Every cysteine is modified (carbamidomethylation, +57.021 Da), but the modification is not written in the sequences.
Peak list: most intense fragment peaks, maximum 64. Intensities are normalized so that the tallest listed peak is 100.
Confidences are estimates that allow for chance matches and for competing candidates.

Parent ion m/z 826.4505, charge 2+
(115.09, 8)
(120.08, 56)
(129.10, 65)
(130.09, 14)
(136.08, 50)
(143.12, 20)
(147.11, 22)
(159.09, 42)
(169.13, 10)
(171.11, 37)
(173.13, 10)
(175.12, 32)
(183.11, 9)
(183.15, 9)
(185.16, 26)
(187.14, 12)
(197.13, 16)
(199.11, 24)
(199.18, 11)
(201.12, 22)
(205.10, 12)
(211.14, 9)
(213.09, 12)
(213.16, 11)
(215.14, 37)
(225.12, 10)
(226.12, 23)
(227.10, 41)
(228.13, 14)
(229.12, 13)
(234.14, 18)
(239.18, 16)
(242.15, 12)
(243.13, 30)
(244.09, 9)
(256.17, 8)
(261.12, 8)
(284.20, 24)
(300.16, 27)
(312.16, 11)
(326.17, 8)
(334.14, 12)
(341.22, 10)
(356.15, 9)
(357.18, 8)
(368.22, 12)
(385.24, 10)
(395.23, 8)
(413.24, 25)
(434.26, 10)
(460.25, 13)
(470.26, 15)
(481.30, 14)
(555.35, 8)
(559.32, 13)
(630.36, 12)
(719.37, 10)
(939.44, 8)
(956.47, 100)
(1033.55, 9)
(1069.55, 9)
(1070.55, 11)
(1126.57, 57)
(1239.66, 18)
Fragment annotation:
Y immonium	136.08
a2+	143.12
b2+	171.11
y1+	175.12
b3+	284.20
internal GLE	300.16
a4+	385.24
b4-H2O+	395.23
b4+	413.24
y7-NH3+	939.44
y7+	956.47
y8+	1069.55
y8+ isotope	1070.55
y9+	1126.57
y10+	1239.66
Top candidate: IGLELGLPYNMLYR, 0.99
PTMs: none; Chemical formula: C77H122N18O20S; Monoisotopic mass: 1650.8803 Da; Precursor error: +3.7 ppm; Cleavages seen: 7 of 13; From protein: GMP synthase [glutamine-hydrolyzing] (guaA, B6EGZ6); Position in protein: 379-392

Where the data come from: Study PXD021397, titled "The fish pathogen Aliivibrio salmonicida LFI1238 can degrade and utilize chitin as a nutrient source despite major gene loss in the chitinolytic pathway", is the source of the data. Material from Aliivibrio salmonicida LFI1238 was analysed. Sample conditions: strain: LFI1238; medium: minimal medium with 1% beta-chitin as sole carbon source; time: mid-exponential phase. The proteins had been digested by trypsin. Data were collected with HCD fragmentation on Q Exactive.